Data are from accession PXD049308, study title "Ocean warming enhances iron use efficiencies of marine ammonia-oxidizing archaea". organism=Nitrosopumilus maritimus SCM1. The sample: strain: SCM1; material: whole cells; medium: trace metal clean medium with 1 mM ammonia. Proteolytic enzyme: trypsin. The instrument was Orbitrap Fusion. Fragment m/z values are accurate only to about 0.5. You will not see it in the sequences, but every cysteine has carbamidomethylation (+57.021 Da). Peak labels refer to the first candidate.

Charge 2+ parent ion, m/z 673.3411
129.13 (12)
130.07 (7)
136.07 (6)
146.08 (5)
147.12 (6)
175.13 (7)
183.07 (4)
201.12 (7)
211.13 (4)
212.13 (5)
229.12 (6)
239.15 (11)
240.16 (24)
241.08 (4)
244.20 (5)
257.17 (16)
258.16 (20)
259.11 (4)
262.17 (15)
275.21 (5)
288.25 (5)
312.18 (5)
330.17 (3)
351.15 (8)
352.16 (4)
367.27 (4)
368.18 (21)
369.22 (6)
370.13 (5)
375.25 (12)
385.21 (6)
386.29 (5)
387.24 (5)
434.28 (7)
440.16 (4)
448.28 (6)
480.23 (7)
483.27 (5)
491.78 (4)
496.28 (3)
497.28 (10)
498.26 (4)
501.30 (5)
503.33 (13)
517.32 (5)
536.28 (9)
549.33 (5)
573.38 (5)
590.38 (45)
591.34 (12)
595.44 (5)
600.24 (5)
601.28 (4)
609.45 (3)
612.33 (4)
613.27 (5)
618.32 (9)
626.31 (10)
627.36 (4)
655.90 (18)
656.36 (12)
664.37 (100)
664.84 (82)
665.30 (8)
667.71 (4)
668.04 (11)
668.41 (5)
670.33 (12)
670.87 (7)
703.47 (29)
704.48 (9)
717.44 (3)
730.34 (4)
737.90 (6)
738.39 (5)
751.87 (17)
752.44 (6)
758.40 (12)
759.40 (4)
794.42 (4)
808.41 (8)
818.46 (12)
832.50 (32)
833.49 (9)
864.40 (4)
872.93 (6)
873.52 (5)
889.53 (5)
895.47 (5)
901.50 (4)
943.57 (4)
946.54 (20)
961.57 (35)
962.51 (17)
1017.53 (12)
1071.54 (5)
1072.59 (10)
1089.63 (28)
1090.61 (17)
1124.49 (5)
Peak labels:
664.37 → prec-H2O^2+
590.38 → y5
961.57 → y8
832.50 → y7
703.47 → y6
1089.63 → y9
240.16 → b2-NH3
368.18 → b3-NH3
962.51 → y8 M+1
1090.61 → y9 M+1
257.17 → b2
262.17 → y2
503.33 → y4
591.34 → y5 M+1
375.25 → y3
239.15 → b2-H2O
1072.59 → y9-NH3
626.31 → b5-NH3
497.28 → b4-NH3
704.48 → y6 M+1
833.49 → y7 M+1
536.28 → y9-H2O^2+
175.13 → y1
369.22 → b3-NH3 M+1
229.12 → a2
385.21 → b3
244.20 → y2-H2O
573.38 → y5-NH3
1071.54 → y9-H2O
738.39 → b6-H2O
367.27 → b3-H2O
498.26 → b4-NH3 M+1
627.36 → b5-NH3 M+1
496.28 → b4-H2O
Candidate sequences:
1. QQQEELSQLSR 99%
Modifications: none; Molecular formula: C54H92N18O22; Theoretical neutral mass: 1344.6634 Da; Share of listed intensity explained: 51%; Protein match: Chromosome segregation ATPase-like protein (Nmar_1075, A9A4J3)